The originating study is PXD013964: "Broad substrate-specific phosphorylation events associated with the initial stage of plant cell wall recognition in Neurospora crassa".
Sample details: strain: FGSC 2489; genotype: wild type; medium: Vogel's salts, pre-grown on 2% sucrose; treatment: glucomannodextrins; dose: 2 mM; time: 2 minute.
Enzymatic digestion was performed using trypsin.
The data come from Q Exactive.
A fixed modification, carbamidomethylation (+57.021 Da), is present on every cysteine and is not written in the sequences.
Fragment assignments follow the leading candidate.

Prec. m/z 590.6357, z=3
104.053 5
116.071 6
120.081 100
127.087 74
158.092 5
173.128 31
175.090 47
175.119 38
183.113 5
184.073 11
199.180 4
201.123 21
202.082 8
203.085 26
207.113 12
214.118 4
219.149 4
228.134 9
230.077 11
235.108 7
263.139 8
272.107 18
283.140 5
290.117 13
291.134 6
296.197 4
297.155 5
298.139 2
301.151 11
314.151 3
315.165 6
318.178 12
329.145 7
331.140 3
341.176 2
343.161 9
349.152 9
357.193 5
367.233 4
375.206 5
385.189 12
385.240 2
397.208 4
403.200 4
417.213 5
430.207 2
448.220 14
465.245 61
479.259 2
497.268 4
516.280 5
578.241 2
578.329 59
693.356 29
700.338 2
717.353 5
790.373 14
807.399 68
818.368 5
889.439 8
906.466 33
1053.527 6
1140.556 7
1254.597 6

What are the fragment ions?
175.119 -> y1, 318.178 -> y2, 465.245 -> y3, 578.329 -> y4, 693.356 -> y5, 807.399 -> y6, 906.466 -> y7, 1053.527 -> y8, 1140.556 -> y9, 1254.597 -> y10, 203.085 -> b2, 290.117 -> b3, 403.200 -> b4, 516.280 -> b5, 717.353 -> b7, 158.092 -> y1-NH3, 301.151 -> y2-NH3, 448.220 -> y3-NH3, 790.373 -> y6-NH3, 889.439 -> y7-NH3, 272.107 -> b3-H2O, 385.189 -> b4-H2O, 700.338 -> b7-NH3, 175.090 -> a2, 375.206 -> a4, 173.128 -> int(SI-CO), 183.113 -> int(SI-H2O), 184.073 -> int(NS-H2O), 201.123 -> int(SI), 202.082 -> int(NS), 207.113 -> int(SF-CO), 214.118 -> int(VN), 228.134 -> int(LN), 230.077 -> int(ND), 235.108 -> int(SF), 263.139 -> int(FE(+14.02)-CO), 291.134 -> int(FE(+14.02)), 297.155 -> int(LNS-H2O), 315.165 -> int(LNS), 329.145 -> int(VND), 331.140 -> int(NSF-H2O), 343.161 -> int(NDI), 349.152 -> int(NSF), 104.053 -> imm(M), 120.081 -> imm(F)

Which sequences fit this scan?
AMSILNSFVNDIFE(+14.02)R - probable, 90%

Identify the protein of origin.
Histone H2B (hh2b, P37210), residues 69 to 83.

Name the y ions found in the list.
y1, y2, y3, y4, y5, y6, y7, y8, y9 and y10.

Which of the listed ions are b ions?
b2, b3, b4, b5 and b7.